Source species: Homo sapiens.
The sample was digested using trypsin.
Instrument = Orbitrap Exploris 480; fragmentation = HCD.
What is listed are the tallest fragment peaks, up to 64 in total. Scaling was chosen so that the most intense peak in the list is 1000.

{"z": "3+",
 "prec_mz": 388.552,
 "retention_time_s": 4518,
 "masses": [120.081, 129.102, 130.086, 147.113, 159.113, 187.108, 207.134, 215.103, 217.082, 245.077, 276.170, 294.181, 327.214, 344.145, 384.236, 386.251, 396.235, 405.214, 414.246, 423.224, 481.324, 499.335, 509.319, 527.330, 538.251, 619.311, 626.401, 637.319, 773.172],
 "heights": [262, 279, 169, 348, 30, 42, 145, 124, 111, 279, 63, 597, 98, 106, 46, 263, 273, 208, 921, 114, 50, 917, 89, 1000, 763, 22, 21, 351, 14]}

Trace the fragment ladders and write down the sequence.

Precursor m/z 388.552 at 3+ works out to 1162.634 Da neutral mass.

y ladder, starting at 19.018 for water plus a proton, read from the C-terminus:
y1 147.113: +128.095 = K
y2 294.181: +147.068 = F
y3 423.224: +129.043 = E
y4 538.251: +115.027 = D
y5 637.319: +99.068 = V
Last y ion to whole peptide (MH+): 526.32 = a stretch of undetermined residues

b series from the N-terminal end, starting value H+ (1.007):
b 327.214: +326.207 = a stretch of undetermined residues
b 414.246: +87.032 = S
b 527.330: +113.084 = L/I
b 626.401: +99.071 = V

From these steps alone: [326.207]SLVDEFK. Each L may be isoleucine.

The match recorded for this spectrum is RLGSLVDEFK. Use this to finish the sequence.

326.207: RLG, 326.207 by calculation
The peptide's calculated mass is 1162.635 Da.

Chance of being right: 99%
What each peak is:
120.081: immonium F
129.102: y(1)-18
130.086: y(1)-17
147.113: y(1)
187.108: int(VD-28)
215.103: int(VD)
217.082: int(DE-28)
245.077: int(DE)
276.170: y(2)-18
294.181: y(2)
327.214: b(3)
344.145: int(VDE)
386.251: a(4)
396.235: b(4)-18
405.214: y(3)-18
414.246: b(4)
423.224: y(3)
499.335: a(5)
509.319: b(5)-18
527.330: b(5)
538.251: y(4)
619.311: y(5)-18
626.401: b(6)
637.319: y(5)